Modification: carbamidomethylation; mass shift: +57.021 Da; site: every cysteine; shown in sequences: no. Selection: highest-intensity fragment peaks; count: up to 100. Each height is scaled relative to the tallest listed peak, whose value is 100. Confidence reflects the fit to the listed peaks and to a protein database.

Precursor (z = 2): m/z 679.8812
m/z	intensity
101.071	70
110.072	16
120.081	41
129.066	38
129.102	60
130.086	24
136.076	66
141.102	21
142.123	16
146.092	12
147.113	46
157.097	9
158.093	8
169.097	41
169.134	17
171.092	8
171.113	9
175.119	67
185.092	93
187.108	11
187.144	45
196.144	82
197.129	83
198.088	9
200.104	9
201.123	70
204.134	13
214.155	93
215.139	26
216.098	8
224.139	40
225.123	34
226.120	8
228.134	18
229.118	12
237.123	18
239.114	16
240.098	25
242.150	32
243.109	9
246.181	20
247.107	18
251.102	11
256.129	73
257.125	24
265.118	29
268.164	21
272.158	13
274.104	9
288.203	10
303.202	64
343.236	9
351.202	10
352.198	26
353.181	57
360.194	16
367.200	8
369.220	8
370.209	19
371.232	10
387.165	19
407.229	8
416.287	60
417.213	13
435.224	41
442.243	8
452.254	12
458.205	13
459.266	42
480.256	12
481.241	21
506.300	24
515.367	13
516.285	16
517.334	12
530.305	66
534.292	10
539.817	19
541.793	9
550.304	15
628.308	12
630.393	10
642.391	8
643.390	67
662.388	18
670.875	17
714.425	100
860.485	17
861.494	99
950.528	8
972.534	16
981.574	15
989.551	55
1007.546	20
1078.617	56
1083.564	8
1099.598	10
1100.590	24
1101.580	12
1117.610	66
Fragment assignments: 175.12 y1 +R, 288.20 y2 +L, 459.27 y4 +GN, 530.31 y5 +A, 643.39 y6 +L, 714.43 y7 +A, 861.49 y8 +F, 989.55 y9 +Q, 1117.61 y10 +Q, 242.15 b2 +QI, 370.21 b3 +Q, 158.09 y1-NH3, 442.24 y4-NH3, 972.53 y9-NH3, 1100.59 y10-NH3, 224.14 b2-H2O, 225.12 b2-NH3, 352.20 b3-H2O, 353.18 b3-NH3, 480.26 b4-H2O, 481.24 b4-NH3, 628.31 b5-NH3, 101.07 a1, 214.16 a2, 670.88 parent-H2O^2, 243.11 AGN internal, 120.08 imm(F)
Putative IDs:
1. QIQQFALAGNLR, firm
Modified residues: none
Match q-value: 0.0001
Observed mass: 1357.748 Da
Order taken from the database: Q1-I2, G9-N10

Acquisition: This one is from Neurospora crassa. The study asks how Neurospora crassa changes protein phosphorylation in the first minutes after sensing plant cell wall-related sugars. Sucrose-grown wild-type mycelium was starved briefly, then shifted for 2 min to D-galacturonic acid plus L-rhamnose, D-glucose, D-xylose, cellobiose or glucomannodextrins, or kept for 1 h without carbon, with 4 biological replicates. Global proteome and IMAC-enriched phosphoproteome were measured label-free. Enzymatic digestion was performed using trypsin. Instrument = Q Exactive.